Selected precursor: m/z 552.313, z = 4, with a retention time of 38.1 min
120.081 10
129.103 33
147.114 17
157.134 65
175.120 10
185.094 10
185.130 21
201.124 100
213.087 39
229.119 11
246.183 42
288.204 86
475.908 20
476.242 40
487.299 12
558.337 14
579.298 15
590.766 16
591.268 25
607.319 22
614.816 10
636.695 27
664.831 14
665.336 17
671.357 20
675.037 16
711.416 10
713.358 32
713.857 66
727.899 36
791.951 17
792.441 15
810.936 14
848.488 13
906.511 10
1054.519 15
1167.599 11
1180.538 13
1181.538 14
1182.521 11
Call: ALNPDLKIIAPWREWDIR
Conf.: confident
Molecular formula: C103H160N28O26
Explained intensity: 34%
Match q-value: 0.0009
Residues the ladder does not order: A1-L2, P4-D5, P11-D16
Explained peaks: 157.134 a2; 175.120 y1; 185.130 b2; 288.204 y2; 579.298 y8++; 607.319 b6-NH3; 614.816 y9++; 636.695 y15+++; 671.357 y10++; 727.899 y11++; 791.951 y12++; 848.488 y13++

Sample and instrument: The sample analysed here came from Desulfofundulus sp. TPOSR. Cell pellets sonicated in Tris-HCl, reduced (DTT), denatured (urea), alkylated (acrylamide), protein aggregation capture on magnetic beads, trypsin digestion, C8 cleanup; nanoLC C18 50 min gradient, Orbitrap Exploris 480 MS/MS, label-free quantification. The sample: strain: TPOSR (DSM 110707); genome: GCF_011393055.1; material: cells; treatment: lactate (20 mM) as electron donor; time: mid-exponential phase. Enzyme: trypsin. Instrument: Orbitrap Exploris 480, HCD.